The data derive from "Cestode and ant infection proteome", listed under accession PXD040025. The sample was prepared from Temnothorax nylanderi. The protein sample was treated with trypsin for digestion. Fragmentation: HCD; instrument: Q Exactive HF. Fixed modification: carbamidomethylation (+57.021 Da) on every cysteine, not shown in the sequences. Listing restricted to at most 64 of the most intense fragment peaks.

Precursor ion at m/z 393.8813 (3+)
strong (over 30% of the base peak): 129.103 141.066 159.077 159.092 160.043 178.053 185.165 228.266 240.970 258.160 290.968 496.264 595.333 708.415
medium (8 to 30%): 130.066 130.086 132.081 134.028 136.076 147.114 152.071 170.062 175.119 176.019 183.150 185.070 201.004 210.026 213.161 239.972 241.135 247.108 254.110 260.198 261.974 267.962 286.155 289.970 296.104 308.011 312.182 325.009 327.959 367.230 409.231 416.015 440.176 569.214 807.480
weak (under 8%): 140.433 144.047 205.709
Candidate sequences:
- GEWVLVSPHR 0.99
Error: +2.1 ppm
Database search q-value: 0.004
From protein: Galactose-1-phosphate uridylyltransferase (LOC112460396, A0A6J1QER0)
Protein positions: 47-56
Marked peaks: 175.119 [y1 +R], 312.182 [y2 +H], 409.231 [y3 +P], 496.264 [y4 +S], 595.333 [y5 +V], 708.415 [y6 +L], 807.480 [y7 +V], 159.077 [a2], 159.092 [imm W]